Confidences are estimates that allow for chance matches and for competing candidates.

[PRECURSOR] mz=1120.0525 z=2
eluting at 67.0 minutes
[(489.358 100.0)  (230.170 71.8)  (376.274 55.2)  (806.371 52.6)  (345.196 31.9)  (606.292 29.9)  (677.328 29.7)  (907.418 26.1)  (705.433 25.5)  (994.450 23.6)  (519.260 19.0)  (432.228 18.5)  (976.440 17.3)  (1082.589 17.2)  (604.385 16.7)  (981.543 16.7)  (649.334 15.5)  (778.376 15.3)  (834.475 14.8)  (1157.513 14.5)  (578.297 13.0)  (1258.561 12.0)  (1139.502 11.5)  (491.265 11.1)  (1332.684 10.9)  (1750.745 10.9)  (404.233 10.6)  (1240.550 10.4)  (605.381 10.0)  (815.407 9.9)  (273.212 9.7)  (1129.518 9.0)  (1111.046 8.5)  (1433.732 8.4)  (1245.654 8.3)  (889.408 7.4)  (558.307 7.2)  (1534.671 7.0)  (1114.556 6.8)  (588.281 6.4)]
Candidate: (tmt)-DSSSAETSYTFETDLK(tmt) (99%)
Molecular formula: C91[13C]8H153N19[15N]2O37; Share of listed intensity explained: 95%; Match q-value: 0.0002; Protein match: Microsomal triacylglycerol transfer protein (Mtp, Q9VIH3); Location: 52-67; Species: Drosophila melanogaster; Observed mass: 2238.090 Da
Marked peaks:
230.170 intact tag
345.196 b1
376.274 y1
404.233 a2
432.228 b2
489.358 y2
491.265 a3
519.260 b3
578.297 a4
588.281 b4-18
604.385 y3
606.292 b4
649.334 a5
677.328 b5
705.433 y4
778.376 a6
806.371 b6
834.475 y5
889.408 b7-18
907.418 b7
976.440 b8-18
981.543 y6
994.450 b8
1082.589 y7
1111.046 parent-18(2+)
1129.518 a9
1139.502 b9-18
1157.513 b9
1240.550 b10-18
1245.654 y8
1258.561 b10
1332.684 y9
1433.732 y10
1534.671 b12
1750.745 b14

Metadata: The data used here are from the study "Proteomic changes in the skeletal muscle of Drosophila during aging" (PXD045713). Organism of origin: Drosophila melanogaster. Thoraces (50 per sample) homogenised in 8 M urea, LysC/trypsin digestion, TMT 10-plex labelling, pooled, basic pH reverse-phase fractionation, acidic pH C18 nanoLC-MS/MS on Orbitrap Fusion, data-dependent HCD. Conditions of this sample: run type: fraction series; strain: w1118; material: thorax (skeletal muscle), male; mixed conditions: age 1 week and 8 weeks; fraction: 2. The enzyme used for digestion was trypsin. Fragmentation by HCD; spectra measured on Orbitrap Fusion.